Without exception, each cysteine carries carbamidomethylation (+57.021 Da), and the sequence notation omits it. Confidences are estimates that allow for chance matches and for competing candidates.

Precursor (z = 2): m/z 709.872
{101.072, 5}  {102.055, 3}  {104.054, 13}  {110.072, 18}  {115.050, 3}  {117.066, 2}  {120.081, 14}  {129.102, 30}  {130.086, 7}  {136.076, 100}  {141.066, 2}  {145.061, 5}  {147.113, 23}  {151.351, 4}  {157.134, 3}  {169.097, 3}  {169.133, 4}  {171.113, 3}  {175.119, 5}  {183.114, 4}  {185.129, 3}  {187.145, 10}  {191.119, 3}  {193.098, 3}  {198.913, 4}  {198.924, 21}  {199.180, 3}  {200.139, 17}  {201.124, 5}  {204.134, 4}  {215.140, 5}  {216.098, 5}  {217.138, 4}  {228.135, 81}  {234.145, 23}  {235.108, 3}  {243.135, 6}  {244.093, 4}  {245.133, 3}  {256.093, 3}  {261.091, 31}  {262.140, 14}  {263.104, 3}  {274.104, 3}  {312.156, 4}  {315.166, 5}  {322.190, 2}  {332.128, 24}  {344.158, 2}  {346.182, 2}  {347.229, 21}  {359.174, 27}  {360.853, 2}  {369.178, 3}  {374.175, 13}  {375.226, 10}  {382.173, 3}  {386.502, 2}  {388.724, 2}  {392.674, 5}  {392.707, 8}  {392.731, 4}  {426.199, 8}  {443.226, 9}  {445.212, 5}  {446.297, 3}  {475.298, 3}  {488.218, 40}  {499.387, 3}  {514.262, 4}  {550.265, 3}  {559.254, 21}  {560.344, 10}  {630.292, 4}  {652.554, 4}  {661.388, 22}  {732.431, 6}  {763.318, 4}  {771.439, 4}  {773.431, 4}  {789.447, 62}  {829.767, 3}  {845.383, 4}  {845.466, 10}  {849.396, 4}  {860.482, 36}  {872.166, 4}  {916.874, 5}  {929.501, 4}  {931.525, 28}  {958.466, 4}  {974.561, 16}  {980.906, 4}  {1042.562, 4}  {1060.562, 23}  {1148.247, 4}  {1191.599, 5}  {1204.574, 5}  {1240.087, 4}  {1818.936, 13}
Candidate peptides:
1. [Carbamyl]-AIMEAAGATNVLSK	90%
Molecular formula: C59H103N17O21S | Backbone bonds with an ion: 13 of 13 | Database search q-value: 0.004 | Neutral mass: 1417.729 Da | Order not fixed by the main ion series: none
Peak assignments:
ion	m/z
imm. E	102.055
imm. M	104.054
b(1)	115.050
y(1)-H2O	129.102
y(1)-NH3	130.086
y(1)	147.113
int(LS-H2O)	183.114
a(2)	200.139
int(LS)	201.124
int(TN)	216.098
int(IM-CO)	217.138
b(2)	228.135
y(2)	234.145
int(IM)	245.133
int(ME)	261.091
int(TNV)	315.166
int(MEA)	332.128
int(GATN)	344.158
y(3)	347.229
b(3)	359.174
int(IME)	374.175
int(IMEA)	445.212
y(4)	446.297
b(4)	488.218
b(5)	559.254
y(5)	560.344
b(6)	630.292
y(6)	661.388
y(7)	732.431
y(8)-H2O	771.439
y(8)	789.447
y(9)	860.482
y(10)	931.525
y(11)-H2O	1042.562
y(11)	1060.562
y(12)	1191.599

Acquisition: Sample details: organism: Treponema phagedenis; material: cell pellet. enzyme=trypsin. Mass spectrometer used: Q Exactive.